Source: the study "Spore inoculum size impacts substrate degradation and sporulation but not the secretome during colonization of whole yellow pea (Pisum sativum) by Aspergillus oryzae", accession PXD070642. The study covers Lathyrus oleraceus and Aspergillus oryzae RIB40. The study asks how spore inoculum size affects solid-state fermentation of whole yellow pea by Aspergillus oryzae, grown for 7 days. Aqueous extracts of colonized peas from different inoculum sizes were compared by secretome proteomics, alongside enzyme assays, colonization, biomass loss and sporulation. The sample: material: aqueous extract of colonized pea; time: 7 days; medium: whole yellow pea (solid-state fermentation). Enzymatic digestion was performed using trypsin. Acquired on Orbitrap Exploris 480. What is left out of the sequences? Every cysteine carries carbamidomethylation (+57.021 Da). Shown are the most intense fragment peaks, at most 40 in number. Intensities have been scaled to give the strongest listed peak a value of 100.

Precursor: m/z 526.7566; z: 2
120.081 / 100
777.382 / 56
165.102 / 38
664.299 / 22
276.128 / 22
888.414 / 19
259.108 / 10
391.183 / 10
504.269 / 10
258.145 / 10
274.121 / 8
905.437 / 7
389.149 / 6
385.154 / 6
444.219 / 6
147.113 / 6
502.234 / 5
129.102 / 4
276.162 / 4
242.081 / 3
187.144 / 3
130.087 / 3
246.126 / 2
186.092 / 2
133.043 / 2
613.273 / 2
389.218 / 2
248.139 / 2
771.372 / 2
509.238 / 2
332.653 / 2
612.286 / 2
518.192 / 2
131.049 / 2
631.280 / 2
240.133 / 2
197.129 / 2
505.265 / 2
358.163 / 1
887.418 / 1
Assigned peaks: 147.113 [y1 +K], 391.183 [y3 +DE], 504.269 [y4 +L], 664.299 [y5 +C], 332.653 [y5++], 777.382 [y6 +L], 905.437 [y7 +Q], 389.218 [b3 +FQL], 129.102 [y1-H2O], 130.087 [y1-NH3], 258.145 [y2-H2O], 888.414 [y7-NH3], 444.219 [y7-H2O++], 259.108 [b2-NH3], 248.139 [a2], 246.126 [int. LC-CO], 274.121 [int. LC], 358.163 [int. LDE], 389.149 [int. CLD], 502.234 [int. LCLD], 518.192 [int. CLDE], 120.081 [Imm-F], 133.043 [Imm-C(cam)]
Interpretation: FQLCLDEK
Match probability: 99%
PTMs: only the fixed ones
Chemical formula: C46H73N11O15S
Theoretical neutral mass: 1051.5008 Da
Mass error: -2.1 ppm
Bonds covered: 6 of 7
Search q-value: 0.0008
Measured neutral mass: 1051.499 Da
Residues whose order the peaks leave open: D6-E7